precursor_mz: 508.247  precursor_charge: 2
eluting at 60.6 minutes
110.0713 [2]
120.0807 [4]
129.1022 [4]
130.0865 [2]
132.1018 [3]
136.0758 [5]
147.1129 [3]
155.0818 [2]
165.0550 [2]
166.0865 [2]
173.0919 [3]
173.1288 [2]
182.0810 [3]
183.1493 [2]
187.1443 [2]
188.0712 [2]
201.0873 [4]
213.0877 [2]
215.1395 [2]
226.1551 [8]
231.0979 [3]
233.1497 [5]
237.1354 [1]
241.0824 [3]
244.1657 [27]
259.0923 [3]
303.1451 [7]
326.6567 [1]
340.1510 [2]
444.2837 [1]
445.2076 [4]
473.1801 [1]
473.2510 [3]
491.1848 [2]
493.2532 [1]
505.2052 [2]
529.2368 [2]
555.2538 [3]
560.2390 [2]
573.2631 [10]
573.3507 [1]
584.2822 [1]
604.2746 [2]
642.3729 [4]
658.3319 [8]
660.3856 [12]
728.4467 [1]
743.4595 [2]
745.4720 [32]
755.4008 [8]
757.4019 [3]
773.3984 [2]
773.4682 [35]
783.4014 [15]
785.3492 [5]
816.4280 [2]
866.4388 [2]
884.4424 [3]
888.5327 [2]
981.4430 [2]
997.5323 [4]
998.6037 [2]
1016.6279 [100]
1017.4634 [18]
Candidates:
1. EEVGQAVHF (strong)
Mods: none
Elemental formula: C45H66N12O15
Calculated mass: 1014.4771 Da
Explained intensity: 10%
Cleavages seen: 5 of 8
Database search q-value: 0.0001
Source protein: Intraflagellar transport protein 140 homolog (IFT140, Q96RY7)
Residues: 1024-1032
Organism: Homo sapiens
Neutral mass: 1014.479 Da
Order not shown by the fragments: G4-Q5, A6-V7
Marked peaks: Imm-H = 110.07; Imm-F = 120.08; y1 = 166.09; a2 = 231.10; b2-18 = 241.08; b2 = 259.09; y2 = 303.15; b3-18 = 340.15; y4 = 473.25; y5-17 = 584.28; y6 = 658.33; y7 = 757.40
Probable second peptide in the scan: RLFVGSIPK, charge 2, m/z 508.82; its peaks: y1 = 147.11; y2 = 244.17; y4 = 444.28; b5 = 573.35; b6 = 660.39; b7 = 773.47

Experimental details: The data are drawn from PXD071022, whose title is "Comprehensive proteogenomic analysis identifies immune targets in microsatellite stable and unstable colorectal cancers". organism=Homo sapiens. Sample details: material: primary tumor tissue (sigmoid colon); clinical group: colon adenocarcinoma; extract: HLA class I peptides (W6/32 immunoprecipitation). No protease was used to prepare these peptides. MS/MS acquired on Orbitrap Ascend.